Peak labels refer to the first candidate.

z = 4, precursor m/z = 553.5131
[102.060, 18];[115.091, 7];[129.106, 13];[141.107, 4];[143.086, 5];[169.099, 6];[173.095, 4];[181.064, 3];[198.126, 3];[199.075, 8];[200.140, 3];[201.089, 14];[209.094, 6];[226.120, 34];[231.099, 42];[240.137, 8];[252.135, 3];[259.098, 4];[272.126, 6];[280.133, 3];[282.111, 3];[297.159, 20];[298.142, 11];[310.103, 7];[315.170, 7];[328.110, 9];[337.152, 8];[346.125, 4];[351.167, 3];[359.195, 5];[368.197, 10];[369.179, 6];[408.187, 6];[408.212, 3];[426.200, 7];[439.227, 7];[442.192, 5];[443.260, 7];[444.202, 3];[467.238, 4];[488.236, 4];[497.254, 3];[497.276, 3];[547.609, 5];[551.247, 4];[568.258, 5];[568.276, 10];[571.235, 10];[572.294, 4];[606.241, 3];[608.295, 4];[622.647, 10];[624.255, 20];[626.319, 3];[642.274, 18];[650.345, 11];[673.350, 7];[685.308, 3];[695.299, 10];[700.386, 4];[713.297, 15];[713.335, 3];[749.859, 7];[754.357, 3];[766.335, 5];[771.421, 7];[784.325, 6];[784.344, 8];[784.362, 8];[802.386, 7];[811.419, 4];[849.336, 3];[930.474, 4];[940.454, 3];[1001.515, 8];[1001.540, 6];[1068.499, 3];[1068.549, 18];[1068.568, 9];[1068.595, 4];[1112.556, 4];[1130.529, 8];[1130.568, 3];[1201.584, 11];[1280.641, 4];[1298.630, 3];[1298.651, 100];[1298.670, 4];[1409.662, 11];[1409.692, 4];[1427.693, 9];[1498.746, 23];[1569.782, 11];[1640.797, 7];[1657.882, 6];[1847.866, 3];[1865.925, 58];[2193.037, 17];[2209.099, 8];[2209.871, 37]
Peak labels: 231.099 y2+, 359.195 y3+, 488.236 y4+, 673.350 y6+, 802.386 y7+, 930.474 y8+, 1001.515 y9+, 1130.568 y10+, 1201.584 y11+, 1298.651 y12+, 1427.693 y13+, 1498.746 y14+, 749.859 y14++, 1569.782 y15+, 1640.797 y16+, 547.609 y16+++, 1865.925 y18+, 622.647 y18+++, 467.238 y18++++, 346.125 b3+, 571.235 b5+, 642.274 b6+, 713.297 b7+, 784.344 b8+, 1409.662 b14+, 784.362 y7-H2O+, 1112.556 y10-H2O+, 1280.641 y12-H2O+, 1409.692 y13-H2O+, 1847.866 y18-H2O+, 199.075 b2-H2O+, 328.110 b3-H2O+, 624.255 b6-H2O+, 695.299 b7-H2O+, 766.335 b8-H2O+, 685.308 a7+, 169.099 internal-PA, 173.095 internal-AE-CO, 198.126 internal-PQ-CO, 200.140 internal-AK, 201.089 internal-AE, 226.120 internal-PQ, 272.126 internal-AAE, 280.133 internal-AEP-H2O, 297.159 internal-PQA, 298.142 internal-AEP, 315.170 internal-KEG, 368.197 internal-PQAA, 369.179 internal-AAEP, 426.200 internal-EPQA, 439.227 internal-PQAAA, 442.192 internal-SEPQ, 443.260 internal-KEGK, 444.202 internal-EGKE, 497.276 internal-PAEAK, 568.276 internal-PQAAAE, 626.319 internal-PAEAKE
Best candidate: ESEPQAAAEPAEAKEGKEKPD
Conf.: 99%
Alternative assignments: none
Molecular formula: C92H147N25O38
Monoisotopic mass: 2210.0339 Da
Precursor error: -4.8 ppm
Matched intensity: 69%
Protein's organism: Homo sapiens
Measured neutral mass: 2210.023 Da
Stretches of unproven order: E1-E3, P4-Q5, G16-K17, P20-D21

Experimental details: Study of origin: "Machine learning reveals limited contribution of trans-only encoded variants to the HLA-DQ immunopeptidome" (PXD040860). Organism of origin: Homo sapiens. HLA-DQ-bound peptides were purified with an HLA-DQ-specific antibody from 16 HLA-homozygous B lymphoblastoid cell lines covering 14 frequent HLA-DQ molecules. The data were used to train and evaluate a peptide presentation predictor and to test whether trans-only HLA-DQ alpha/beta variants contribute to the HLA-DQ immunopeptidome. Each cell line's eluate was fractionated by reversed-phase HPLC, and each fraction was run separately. Prep note: protease digestion skipped. Instrument of acquisition: TripleTOF 5600.